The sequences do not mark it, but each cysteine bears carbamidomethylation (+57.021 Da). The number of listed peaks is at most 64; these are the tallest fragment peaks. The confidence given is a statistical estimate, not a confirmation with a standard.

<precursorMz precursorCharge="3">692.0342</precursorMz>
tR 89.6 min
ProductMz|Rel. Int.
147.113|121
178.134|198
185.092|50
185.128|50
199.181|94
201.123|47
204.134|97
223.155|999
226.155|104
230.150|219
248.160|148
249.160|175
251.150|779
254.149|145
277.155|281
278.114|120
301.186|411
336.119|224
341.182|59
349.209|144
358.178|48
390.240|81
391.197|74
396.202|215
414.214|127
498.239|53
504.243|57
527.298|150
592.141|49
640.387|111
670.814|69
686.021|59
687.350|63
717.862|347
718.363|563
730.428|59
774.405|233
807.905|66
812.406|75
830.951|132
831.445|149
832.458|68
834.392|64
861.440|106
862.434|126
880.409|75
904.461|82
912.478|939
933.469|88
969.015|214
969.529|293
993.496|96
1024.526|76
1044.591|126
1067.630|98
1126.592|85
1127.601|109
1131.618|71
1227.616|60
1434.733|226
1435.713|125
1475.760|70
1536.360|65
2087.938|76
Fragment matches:
| m/z | ion |
|---|---|
| 147.113 | y1 |
| 248.160 | y2 |
| 349.209 | y3 |
| 1434.733 | y13 |
| 717.862 | y13++ |
| 774.405 | y14++ |
| 830.951 | y15++ |
| 912.478 | y16++ |
| 969.015 | y17++ |
| 251.150 | b2 |
| 414.214 | b3 |
| 527.298 | b4 |
| 640.387 | b5 |
| 230.150 | y2-H2O |
| 396.202 | b3-H2O |
| 223.155 | a2 |
| 185.092 | int. PS |
| 249.160 | int. IY-CO |
| 277.155 | int. IY |
| 390.240 | int. IYL |
| 718.363 | y13++ 13C |
Proposed sequence: HIYLLPSGRINMCGLTTK
Assignment confidence: 90%
Modifications: only the fixed ones
Calculated mass: 2073.0863 Da
Share of listed intensity explained: 59%
Backbone bonds with an ion: 8 of 17
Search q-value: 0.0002
Protein's organism: Mus musculus
Observed mass: 2073.081 Da
Residues whose order the peaks leave open: P6-L15

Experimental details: Biological source: Mus musculus. Sample conditions: material: retina; genotype: Pde6b rd10 homozygous; health: retinitis pigmentosa model; time: postnatal day 38; setting: dark rearing to postnatal day 28, then cyclic light rearing for 9 days; sex: male. Cleaved with trypsin. The mass spectrometer used was Q Exactive, with HCD as the fragmentation method.